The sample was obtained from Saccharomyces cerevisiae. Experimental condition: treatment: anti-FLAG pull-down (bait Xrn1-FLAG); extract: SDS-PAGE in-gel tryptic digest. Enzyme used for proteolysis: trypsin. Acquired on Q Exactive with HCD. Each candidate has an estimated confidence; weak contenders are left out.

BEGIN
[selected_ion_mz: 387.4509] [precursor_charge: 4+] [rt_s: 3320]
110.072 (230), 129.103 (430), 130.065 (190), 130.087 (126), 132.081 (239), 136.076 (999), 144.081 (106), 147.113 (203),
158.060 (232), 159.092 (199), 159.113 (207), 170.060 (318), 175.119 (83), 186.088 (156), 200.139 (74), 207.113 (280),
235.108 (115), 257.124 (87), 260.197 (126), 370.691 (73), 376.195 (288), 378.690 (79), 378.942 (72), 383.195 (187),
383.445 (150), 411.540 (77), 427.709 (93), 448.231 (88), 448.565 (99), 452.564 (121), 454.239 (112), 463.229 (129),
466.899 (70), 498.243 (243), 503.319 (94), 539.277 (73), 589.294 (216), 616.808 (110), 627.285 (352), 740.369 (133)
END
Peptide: WKHEYYHDKLK (confidence 0.99)
Formula: C74H103N19O18
Monoisotopic mass: 1545.7728 Da
Intensity explained: 43%
Cleavages seen: 5 of 10
Protein: 5'-3' exoribonuclease 1 (XRN1, P22147)
Annotated peaks: 147.113 (y1+); 260.197 (y2+); 503.319 (y4+); 616.808 (y9++); 411.540 (y9+++); 454.239 (y10+++); 129.103 (y1-H2O+); 130.087 (y1-NH3+); 539.277 (y8-H2O++); 383.195 (precursor-NH3++++); 110.072 (immonium H); 136.076 (immonium Y); 159.092 (immonium W); 383.445 (precursor-NH3++++ isotope)